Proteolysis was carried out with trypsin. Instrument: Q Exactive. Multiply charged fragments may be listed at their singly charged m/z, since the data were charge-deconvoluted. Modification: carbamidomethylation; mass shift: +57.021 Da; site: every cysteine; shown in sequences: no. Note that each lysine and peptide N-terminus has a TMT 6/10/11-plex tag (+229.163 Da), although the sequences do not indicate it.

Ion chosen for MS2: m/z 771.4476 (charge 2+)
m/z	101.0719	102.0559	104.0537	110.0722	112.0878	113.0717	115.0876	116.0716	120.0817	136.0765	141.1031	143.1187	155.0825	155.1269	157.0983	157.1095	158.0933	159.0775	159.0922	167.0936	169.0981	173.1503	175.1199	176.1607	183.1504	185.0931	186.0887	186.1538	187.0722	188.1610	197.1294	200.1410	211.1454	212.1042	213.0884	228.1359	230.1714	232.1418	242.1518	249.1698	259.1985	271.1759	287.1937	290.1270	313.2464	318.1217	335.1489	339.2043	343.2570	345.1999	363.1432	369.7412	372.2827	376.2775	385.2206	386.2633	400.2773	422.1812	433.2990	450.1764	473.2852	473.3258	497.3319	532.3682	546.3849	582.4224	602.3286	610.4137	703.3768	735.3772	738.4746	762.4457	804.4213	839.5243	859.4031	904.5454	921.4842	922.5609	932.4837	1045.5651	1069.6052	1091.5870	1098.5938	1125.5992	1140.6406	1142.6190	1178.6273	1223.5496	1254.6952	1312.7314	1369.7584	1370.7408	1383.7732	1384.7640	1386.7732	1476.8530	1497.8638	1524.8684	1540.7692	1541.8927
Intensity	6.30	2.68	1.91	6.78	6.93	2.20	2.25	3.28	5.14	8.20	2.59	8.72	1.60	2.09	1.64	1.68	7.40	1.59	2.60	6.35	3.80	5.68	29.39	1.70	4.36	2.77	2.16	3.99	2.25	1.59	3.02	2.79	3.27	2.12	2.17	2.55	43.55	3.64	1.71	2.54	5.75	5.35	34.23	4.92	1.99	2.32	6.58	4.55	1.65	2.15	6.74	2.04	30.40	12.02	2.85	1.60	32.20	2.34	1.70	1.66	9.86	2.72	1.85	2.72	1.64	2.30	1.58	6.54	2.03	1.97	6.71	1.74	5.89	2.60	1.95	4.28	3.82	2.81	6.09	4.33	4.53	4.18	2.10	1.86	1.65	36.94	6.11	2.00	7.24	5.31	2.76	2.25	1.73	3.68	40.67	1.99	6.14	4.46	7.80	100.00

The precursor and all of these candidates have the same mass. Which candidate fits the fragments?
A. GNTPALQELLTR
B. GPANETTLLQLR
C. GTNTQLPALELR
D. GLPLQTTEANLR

Answer: D
Matches among the b and y ions: 2 for A, 3 for B, 3 for C and 17 for D.

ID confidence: 99%
Identified fragments: [(1541.8927, "p"), (230.1714, "whole tag"), (1142.6190, "y10"), (287.1937, "b1"), (400.2773, "b2"), (372.2827, "a2"), (175.1199, "y1"), (473.2852, "y4"), (158.0933, "y1-NH3"), (1254.6952, "b10"), (112.0878, "R-NH3 immonium"), (738.4746, "b5"), (610.4137, "b4"), (101.0719, "Q immonium"), (932.4837, "y8"), (804.4213, "y7"), (259.1985, "a1"), (271.1759, "y2-NH3"), (339.2043, "int(PLQ)"), (1069.6052, "b8"), (1045.5651, "y9"), (385.2206, "y3-NH3"), (922.5609, "b7-H2O"), (102.0559, "E immonium"), (839.5243, "b6"), (582.4224, "a4"), (703.3768, "y6"), (1125.5992, "y10-NH3"), (497.3319, "b3"), (762.4457, "p-H2O++"), (157.1095, "y1-H2O"), (1140.6406, "b9"), (602.3286, "y5")]